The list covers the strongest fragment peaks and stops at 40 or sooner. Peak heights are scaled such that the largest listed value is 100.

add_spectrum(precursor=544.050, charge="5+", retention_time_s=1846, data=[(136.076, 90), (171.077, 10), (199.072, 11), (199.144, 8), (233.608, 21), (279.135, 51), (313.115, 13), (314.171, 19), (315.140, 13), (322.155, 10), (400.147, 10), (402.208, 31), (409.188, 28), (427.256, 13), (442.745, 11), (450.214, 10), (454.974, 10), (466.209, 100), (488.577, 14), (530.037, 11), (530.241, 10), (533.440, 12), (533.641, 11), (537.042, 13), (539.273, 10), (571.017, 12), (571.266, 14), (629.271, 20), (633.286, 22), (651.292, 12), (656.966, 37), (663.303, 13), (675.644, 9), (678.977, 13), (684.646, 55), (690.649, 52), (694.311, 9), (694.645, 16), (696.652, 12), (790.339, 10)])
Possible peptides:
1) ESNSSLQLQHHDTTHEAATYGSM(ox)R: about even, 60%
Precursor neutral mass: 2715.214 Da
Ion assignments: 322.155 (y2+); 409.188 (y3+); 466.209 (y4+); 233.608 (y4++); 629.271 (y5+); 315.140 (y5++); 696.652 (b19+++); 402.208 (y4-CH4SO+); 199.072 (b2-H2O+); 313.115 (b3-H2O+); 400.147 (b4-H2O+); 136.076 (immonium Y)

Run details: Sampled organism(s): Homo sapiens. Proteolytic enzyme: trypsin. Fragmentation: HCD.